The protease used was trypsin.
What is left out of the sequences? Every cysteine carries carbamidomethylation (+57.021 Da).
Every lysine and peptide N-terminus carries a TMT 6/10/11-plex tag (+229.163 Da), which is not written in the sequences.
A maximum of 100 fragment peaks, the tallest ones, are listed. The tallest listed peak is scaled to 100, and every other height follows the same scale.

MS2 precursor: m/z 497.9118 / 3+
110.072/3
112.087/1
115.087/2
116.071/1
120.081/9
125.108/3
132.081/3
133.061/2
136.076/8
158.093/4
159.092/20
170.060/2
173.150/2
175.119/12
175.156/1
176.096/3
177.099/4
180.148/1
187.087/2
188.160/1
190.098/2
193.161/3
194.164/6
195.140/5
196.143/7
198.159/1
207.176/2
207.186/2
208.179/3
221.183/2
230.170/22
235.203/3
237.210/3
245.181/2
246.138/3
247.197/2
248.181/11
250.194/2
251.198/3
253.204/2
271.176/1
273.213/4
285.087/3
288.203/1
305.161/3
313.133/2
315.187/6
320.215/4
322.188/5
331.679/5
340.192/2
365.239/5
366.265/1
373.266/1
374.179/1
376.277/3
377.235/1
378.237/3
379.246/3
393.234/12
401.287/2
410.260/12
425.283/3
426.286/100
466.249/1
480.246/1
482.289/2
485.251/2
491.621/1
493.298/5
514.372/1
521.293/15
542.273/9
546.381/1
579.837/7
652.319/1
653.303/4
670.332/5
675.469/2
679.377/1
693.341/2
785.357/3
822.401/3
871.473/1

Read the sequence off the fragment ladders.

The precursor sits at m/z 497.9118 with charge 3+, so the neutral mass is 1490.714 Da.

Take water plus a proton (19.018) as the start and read the y series from the C-terminus:
y1 175.119: +156.101 = R
y2 322.188: +147.069 = F
y3 485.251: +163.063 = Y
y4 542.273: +57.022 = G
y5 670.332: +128.059 = Q
y6 785.357: +115.025 = D
From the last y ion to the whole peptide (MH+): 706.36 = a gap, not read here

b ions read from the N-terminal end; the starting point is a proton (1.007):
b1 393.234: +392.227 = Y with the terminal +229.16
b2 521.293: +128.059 = Q
b4 822.401: +301.108 = a gap (could be D + W, in either order)

Joining the ladders at b 521.293 and y 785.357: 186.08 = W

YQWDQGYFR matches; calculated mass 1490.715 Da.

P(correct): 99%
Fragment annotation: {"112.087": "R-NH3 immonium", "120.081": "F immonium", "136.076": "Y immonium", "158.093": "y1-NH3+", "159.092": "W immonium", "175.119": "y1+", "230.170": "intact tag", "305.161": "y2-NH3+", "322.188": "y2+", "365.239": "a1+", "393.234": "b1+", "485.251": "y3+", "493.298": "a2+", "521.293": "b2+", "542.273": "y4+", "653.303": "y5-NH3+", "670.332": "y5+", "679.377": "a3+", "785.357": "y6+", "822.401": "b4+"}